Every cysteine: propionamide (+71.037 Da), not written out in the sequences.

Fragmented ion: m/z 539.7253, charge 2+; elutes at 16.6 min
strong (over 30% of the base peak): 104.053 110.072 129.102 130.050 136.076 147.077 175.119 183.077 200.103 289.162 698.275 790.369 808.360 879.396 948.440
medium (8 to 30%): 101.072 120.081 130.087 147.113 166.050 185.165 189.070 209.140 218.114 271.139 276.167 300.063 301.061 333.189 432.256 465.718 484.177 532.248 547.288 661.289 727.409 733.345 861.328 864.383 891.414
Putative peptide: SSHGDVDYAQ
ID confidence: moderate
Fragment ions: 147.077 -> y1 | 218.114 -> y2 | 484.177 -> b5 | 698.275 -> b7 | 861.328 -> b8 | 130.050 -> y1-17 | 200.103 -> y2-18 | 101.072 -> immonium Q | 110.072 -> immonium H | 136.076 -> immonium Y

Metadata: Digestion protease: trypsin. Mass spectrometer used: Q Exactive.